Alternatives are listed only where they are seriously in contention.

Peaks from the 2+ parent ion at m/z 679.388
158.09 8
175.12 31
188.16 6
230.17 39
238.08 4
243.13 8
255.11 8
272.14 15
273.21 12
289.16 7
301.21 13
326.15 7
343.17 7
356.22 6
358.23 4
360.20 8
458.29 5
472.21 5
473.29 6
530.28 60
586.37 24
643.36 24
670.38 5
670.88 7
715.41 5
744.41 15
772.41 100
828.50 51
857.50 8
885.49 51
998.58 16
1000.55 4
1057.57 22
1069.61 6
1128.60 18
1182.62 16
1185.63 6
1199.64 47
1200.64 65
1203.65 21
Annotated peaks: [(175.12, "y1"), (289.16, "y2"), (360.20, "y3"), (473.29, "y4"), (586.37, "y5"), (715.41, "y6"), (828.50, "y7"), (1000.55, "y9"), (1057.57, "y10"), (301.21, "b1"), (358.23, "b2"), (530.28, "b4"), (643.36, "b5"), (772.41, "b6"), (885.49, "b7"), (998.58, "b8"), (1069.61, "b9"), (158.09, "y1-NH3"), (272.14, "y2-NH3"), (343.17, "y3-NH3"), (273.21, "a1"), (744.41, "a6"), (857.50, "a7"), (670.38, "prec-H2O²⁺"), (670.88, "prec-NH3²⁺"), (243.13, "internal LE"), (356.22, "internal LEL"), (230.17, "intact tag")]
Match: [TMT6plex]-AGGDLELLANR (99%)
Mods: a TMT 6/10/11-plex tag on the N-terminus
Calculated monoisotopic mass: 1356.7564 Da
Matched intensity: 73%
Bonds covered: 9 of 10
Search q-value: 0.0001
Protein match: Branched-chain amino acid transport system carrier protein (Dhaf_2270, B8FSU0)
Residues: 64-74

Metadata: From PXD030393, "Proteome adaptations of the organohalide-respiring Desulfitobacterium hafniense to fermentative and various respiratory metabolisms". Sample: Desulfitobacterium hafniense DCB-2. Sample details: strain: DCB-2; material: cells; extract: OFF-Gel peptide fraction; fraction: 01. Proteins were cut into peptides with trypsin. For these measurements the instrument was Orbitrap Fusion Lumos and fragmentation was done by HCD.